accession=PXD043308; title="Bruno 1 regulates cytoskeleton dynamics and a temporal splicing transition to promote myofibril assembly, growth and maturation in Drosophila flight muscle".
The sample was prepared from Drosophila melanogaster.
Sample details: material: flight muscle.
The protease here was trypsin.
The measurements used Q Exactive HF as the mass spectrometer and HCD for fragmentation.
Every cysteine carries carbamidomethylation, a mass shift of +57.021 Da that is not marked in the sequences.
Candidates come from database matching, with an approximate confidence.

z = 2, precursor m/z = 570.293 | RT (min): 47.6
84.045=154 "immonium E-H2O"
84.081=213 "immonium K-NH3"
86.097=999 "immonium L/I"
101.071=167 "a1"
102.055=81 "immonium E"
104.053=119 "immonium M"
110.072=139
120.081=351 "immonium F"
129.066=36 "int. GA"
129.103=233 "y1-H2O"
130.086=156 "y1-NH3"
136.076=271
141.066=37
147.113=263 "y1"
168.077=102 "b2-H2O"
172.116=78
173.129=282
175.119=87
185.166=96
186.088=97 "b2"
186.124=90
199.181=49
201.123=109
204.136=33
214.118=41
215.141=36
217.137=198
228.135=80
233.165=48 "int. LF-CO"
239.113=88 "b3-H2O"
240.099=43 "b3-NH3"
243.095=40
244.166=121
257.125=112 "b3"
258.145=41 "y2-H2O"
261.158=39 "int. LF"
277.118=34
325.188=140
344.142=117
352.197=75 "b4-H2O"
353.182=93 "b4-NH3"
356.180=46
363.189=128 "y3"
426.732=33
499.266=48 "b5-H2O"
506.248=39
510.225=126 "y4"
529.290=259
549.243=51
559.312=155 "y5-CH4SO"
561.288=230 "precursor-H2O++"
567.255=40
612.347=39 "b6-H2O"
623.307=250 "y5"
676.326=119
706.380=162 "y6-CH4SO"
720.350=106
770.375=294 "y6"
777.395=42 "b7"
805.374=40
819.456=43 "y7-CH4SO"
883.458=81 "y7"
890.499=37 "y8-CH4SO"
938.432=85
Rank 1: QGALFLM[+15.9949]SEK
P(correct): 99%
Other possibilities: n/a
PTMs: oxidation on M7; Calculated mass: 1138.5692 Da; Share of listed intensity explained: 64%; Backbone bonds with an ion: 7 of 9; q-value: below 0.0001; Protein: Mannose-P-dolichol utilization defect 1 protein homolog (CG3792, Q9VMW8); Protein positions: 7-16; Organism: Drosophila melanogaster; Order not shown by the fragments: Q1-G2, S8-E9